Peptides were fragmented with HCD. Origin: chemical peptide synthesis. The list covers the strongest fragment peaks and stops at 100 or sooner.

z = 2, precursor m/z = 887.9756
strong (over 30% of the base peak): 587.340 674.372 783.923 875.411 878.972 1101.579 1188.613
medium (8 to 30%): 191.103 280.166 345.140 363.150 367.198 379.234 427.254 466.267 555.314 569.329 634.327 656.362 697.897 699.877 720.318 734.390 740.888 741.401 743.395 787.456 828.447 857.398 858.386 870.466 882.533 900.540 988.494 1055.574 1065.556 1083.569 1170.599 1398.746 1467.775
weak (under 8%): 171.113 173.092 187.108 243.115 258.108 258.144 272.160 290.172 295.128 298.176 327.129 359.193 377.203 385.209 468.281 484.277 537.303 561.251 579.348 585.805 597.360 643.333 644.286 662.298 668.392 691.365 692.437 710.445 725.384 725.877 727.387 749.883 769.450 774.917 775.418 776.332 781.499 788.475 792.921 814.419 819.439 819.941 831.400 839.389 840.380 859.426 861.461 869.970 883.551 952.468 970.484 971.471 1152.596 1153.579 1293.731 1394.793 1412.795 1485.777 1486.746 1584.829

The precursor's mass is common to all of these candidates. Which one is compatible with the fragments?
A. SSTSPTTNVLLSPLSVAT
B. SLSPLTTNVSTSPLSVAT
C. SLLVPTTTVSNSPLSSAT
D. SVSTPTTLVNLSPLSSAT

Chosen: A (SSTSPTTNVLLSPLSVAT).

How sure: high, 99%
Explained peaks: y2+ = 191.103; y3+ = 290.172; y4+ = 377.203; y6+ = 587.340; y7+ = 674.372; y8+ = 787.456; y9+ = 900.540; y14+ = 1412.795; b4+ = 363.150; b6+ = 561.251; b7+ = 662.298; b9+ = 875.411; b10+ = 988.494; b11+ = 1101.579; b12+ = 1188.613; b14+ = 1398.746; b15+ = 1485.777; y2-H2O+ = 173.092; y3-H2O+ = 272.160; y4-H2O+ = 359.193; y6-H2O+ = 569.329; y7-H2O+ = 656.362; y8-H2O+ = 769.450; y9-H2O+ = 882.533; y14-H2O+ = 1394.793; b3-H2O+ = 258.108; b4-H2O+ = 345.140; b7-H2O+ = 644.286; b9-H2O+ = 857.398; b9-NH3+ = 858.386; b10-H2O+ = 970.484; b10-NH3+ = 971.471; b11-H2O+ = 1083.569; b12-H2O+ = 1170.599; b15-H2O+ = 1467.775; parent-H2O++ = 878.972; internal VA = 171.113; internal SV = 187.108; internal SVA = 258.144; internal LSP-H2O = 280.166; internal LSP = 298.176; internal SPLS = 385.209; internal PLSVA = 468.281